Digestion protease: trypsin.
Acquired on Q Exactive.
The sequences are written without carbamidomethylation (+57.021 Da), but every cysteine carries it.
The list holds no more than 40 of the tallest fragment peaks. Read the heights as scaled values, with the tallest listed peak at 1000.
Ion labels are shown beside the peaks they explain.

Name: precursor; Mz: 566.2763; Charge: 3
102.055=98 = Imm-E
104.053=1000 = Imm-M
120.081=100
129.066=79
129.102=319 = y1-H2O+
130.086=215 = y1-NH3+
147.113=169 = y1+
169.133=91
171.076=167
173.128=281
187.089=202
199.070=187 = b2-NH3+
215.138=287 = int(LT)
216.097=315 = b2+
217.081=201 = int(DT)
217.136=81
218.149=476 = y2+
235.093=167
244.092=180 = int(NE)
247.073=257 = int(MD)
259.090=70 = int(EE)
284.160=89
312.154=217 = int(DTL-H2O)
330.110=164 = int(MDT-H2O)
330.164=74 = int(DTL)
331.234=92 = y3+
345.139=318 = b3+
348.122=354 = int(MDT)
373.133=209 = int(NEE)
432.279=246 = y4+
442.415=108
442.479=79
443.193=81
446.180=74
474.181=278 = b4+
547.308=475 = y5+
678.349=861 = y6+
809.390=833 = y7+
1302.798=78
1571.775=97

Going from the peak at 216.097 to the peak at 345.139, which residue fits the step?
Observed 129.042, residue mass 129.043, matched to glutamate (E).

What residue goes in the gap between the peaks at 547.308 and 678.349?
The gap equals 131.041 and corresponds to methionine (M), which has a residue mass of 131.040.

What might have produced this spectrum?
TNEELTSIMMDTLAK
Certainty: very high